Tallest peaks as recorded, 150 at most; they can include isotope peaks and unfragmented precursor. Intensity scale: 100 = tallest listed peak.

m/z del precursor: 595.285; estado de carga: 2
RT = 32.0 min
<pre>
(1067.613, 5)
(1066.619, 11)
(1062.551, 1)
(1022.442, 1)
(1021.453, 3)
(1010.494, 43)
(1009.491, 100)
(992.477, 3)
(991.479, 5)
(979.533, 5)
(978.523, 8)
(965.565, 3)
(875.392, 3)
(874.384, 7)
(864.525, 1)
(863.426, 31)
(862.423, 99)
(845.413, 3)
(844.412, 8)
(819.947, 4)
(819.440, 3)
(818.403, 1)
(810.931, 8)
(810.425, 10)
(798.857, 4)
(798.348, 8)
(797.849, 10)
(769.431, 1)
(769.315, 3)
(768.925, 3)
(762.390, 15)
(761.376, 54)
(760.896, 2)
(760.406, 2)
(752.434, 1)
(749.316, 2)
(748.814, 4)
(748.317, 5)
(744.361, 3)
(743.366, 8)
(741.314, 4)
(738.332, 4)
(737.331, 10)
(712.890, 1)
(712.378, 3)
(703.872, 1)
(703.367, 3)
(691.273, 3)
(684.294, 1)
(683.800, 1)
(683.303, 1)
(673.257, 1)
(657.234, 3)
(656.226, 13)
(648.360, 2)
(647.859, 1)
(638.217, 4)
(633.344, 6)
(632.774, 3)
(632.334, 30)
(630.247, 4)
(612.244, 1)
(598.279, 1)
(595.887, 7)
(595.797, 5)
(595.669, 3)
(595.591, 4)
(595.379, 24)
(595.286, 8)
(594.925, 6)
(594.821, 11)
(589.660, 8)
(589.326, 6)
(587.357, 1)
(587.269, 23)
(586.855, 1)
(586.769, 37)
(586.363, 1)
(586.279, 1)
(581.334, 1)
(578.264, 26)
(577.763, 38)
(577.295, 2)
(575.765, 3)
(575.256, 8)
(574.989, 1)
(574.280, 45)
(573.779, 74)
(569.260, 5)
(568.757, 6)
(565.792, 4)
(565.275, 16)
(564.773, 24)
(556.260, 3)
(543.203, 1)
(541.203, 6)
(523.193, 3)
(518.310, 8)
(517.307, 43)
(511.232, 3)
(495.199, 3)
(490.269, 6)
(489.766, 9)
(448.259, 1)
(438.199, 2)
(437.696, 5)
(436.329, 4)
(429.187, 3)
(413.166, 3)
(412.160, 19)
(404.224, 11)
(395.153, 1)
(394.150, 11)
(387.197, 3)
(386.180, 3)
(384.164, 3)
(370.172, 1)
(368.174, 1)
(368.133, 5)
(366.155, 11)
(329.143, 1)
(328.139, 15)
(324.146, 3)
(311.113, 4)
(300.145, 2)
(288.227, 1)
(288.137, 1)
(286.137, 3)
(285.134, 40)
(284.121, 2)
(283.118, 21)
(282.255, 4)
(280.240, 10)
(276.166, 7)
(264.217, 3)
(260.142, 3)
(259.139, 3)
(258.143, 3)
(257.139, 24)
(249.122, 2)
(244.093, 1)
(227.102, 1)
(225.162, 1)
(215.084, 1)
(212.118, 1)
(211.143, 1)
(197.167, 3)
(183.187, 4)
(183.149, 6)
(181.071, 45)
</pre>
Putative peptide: [Carbamyl]-HFTEDIQTR
Certainty: 99%
Chemical formula: C50H76N16O18; Bond coverage: 7 of 8; Measured neutral mass: 1188.555 Da; Order not shown by the fragments: T8-R9
Annotated peaks: 181.071 b1; 249.122 internal-FT; 259.139 y2-NH3; 276.166 y2; 300.145 a2; 328.139 b2; 329.143 b2 iso1; 387.197 y3-NH3; 404.224 y3; 429.187 b3; 517.307 y4; 518.310 y4 iso1; 586.279 parent-H2O²⁺; 586.769 parent-NH3²⁺; 587.269 parent-NH3²⁺ iso1; 632.334 y5; 673.257 b5; 743.366 y6-H2O; 761.376 y6; 844.412 y7-H2O; 845.413 y7-H2O iso1; 862.423 y7; 863.426 y7 iso1; 991.479 y8-H2O; 992.477 y8-H2O iso1; 1009.491 y8; 1010.494 y8 iso1

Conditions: Material from Homo sapiens was analysed. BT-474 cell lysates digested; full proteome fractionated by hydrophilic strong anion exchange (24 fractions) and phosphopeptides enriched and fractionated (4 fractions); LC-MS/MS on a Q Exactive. Experimental condition: strain: BT-474; material: cultured breast cancer cells; extract: full proteome, hydrophilic strong anion exchange fractionation; fraction: 11. Protease: trypsin. Which fragmentation method? HCD.